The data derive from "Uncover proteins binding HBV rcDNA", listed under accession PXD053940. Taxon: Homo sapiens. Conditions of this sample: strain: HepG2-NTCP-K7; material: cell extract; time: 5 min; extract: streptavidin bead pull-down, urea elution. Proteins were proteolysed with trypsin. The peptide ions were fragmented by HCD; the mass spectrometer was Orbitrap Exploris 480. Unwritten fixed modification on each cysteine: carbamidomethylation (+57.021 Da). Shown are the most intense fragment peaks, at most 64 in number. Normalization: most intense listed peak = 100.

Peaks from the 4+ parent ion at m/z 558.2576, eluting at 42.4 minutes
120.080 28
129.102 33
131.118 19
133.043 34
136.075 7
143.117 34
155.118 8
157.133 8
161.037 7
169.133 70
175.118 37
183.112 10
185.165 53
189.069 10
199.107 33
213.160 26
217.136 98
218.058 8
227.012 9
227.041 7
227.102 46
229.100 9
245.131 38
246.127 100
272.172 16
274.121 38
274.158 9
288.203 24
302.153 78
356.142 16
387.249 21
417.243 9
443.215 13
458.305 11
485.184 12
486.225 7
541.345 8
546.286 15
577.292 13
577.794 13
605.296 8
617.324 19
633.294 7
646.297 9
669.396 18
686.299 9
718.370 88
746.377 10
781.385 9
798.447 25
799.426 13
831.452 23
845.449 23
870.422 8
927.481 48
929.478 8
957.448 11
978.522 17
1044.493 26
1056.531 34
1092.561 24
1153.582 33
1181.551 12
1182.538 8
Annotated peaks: 175.12 = y1+ | 443.22 = y3+ | 686.30 = y5+ | 870.42 = y7+ | 957.45 = y8+ | 1044.49 = y9+ | 1181.55 = y10+ | 274.12 = b2+ | 781.39 = y6-H2O+ | 133.04 = a1+ | 246.13 = a2+ | 120.08 = immonium F
Proposed peptide: CLLCGQGFIHSSALNEHMR, fairly high, 90%
Modifications: only the fixed ones; Formula: C93H148N30O28S3; Precursor error: -10.2 ppm; Backbone bonds with an ion: 8 of 18; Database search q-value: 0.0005; Source protein: Paternally-expressed gene 3 protein (PEG3, Q9GZU2)